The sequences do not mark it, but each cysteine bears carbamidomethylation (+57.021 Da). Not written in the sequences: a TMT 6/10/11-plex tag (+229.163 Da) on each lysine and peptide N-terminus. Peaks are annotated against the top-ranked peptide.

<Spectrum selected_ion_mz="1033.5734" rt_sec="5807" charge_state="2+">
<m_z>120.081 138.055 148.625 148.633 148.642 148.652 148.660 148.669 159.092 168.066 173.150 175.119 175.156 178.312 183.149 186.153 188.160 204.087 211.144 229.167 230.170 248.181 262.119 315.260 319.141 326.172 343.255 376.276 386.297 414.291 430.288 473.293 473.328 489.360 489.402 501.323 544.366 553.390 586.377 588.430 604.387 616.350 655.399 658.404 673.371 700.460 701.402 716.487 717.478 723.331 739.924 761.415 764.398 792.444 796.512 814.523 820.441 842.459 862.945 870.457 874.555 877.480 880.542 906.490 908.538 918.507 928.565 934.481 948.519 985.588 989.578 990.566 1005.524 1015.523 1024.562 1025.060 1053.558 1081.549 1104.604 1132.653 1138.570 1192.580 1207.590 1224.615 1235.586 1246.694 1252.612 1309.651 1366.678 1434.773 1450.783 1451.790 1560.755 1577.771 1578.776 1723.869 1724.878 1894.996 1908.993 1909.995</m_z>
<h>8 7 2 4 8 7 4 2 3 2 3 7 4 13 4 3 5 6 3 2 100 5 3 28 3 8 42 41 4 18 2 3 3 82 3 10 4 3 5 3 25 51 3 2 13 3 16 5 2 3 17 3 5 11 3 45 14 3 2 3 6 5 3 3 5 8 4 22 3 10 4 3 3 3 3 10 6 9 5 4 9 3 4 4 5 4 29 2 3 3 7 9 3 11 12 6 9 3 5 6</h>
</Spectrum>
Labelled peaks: {"376.276": "y1", "489.360": "y2", "604.387": "y3", "814.523": "y5", "928.565": "y6", "985.588": "y7", "1132.653": "y8", "1246.694": "y9", "1450.783": "y11", "343.255": "b1", "414.291": "b2", "501.323": "b3", "616.350": "b4", "673.371": "b5", "820.441": "b6", "934.481": "b7", "1081.549": "b8", "1138.570": "b9", "1252.612": "b10", "1577.771": "b13", "586.377": "y3-H2O", "796.512": "y5-H2O", "1235.586": "b10-NH3", "1560.755": "b13-NH3", "315.260": "a1", "386.297": "a2", "473.328": "a3", "792.444": "a6", "906.490": "a7", "1053.558": "a8", "1224.615": "a10", "1024.562": "prec-H2O^2+", "1025.060": "prec-NH3^2+", "183.149": "internal PI-CO", "211.144": "internal PI", "262.119": "internal FN", "319.141": "internal GFN", "326.172": "internal PID", "120.081": "imm F", "230.170": "whole tag", "1451.790": "y11 13C", "1578.776": "b13 13C"}
Top candidate: LASDGFNFGNPIDLK
Match confidence: confident, 99%
Modified residues: only the fixed ones; Molecular formula: C89[13C]8H150N20[15N]2O27; Calculated mass: 2065.1250 Da; Matched intensity: 72%; Bond coverage: 13 of 14; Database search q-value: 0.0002; Order not shown by the fragments: P11-I12

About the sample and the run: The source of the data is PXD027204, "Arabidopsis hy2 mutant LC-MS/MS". Source organism: Arabidopsis thaliana. Recorded for this sample: strain: Col-4; material: seedlings; genotype: wild type; medium: half-strength Murashige and Skoog, 1% sucrose, agar; fraction: 5. Digest: trypsin. Instrument: Orbitrap Fusion Lumos, HCD.